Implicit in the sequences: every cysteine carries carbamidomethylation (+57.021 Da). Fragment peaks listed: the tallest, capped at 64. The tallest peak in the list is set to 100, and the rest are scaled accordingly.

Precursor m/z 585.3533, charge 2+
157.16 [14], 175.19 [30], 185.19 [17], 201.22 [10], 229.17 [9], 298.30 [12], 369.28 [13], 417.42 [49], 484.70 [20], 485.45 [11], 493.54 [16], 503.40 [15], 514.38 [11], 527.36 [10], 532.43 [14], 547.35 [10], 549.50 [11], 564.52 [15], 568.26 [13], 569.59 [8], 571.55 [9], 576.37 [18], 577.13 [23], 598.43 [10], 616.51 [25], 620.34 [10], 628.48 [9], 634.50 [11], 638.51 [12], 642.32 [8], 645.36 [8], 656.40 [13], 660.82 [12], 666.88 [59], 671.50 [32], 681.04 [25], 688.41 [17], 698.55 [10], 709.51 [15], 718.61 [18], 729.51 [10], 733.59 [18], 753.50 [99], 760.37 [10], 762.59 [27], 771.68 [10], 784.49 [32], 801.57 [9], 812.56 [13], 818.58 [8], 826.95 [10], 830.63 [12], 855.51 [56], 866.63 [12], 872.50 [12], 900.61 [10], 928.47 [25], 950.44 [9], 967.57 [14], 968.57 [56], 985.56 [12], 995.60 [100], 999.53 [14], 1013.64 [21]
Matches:
#1 ALLAIRDLER: 99%
Mods: none
Chemical formula: C51H92N16O15
Calculated mass: 1168.6928 Da
Precursor mass error: -0.6 ppm
Explained intensity: 48%
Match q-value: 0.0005
Fragment assignments: 157.16 is a2 or y1-H2O, 175.19 is y1, 185.19 is b2, 298.30 is b3, 369.28 is b4, 417.42 is y3, 493.54 is y8^2, 532.43 is y4, 576.37 is precursor-H2O^2, 638.51 is b6, 688.41 is y5, 753.50 is b7, 784.49 is y6-NH3, 801.57 is y6, 855.51 is y7-NH3, 866.63 is b8, 872.50 is y7, 968.57 is y8-NH3, 985.56 is y8, 995.60 is b9

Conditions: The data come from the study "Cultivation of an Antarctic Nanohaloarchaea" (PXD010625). Recorded for this sample: run type: fraction series; organism: Candidatus Nanohaloarchaeum antarcticus with Halorubrum lacusprofundi (enrichment co-culture); material: cells (whole cell protein extract); extract: SDS-PAGE gel slice, in-gel trypsin digest; fraction: gel slice below 52 kDa. Proteolytic enzyme: trypsin. The data come from Orbitrap Fusion Lumos. MS2 resolution: low (0.5 m/z tolerance).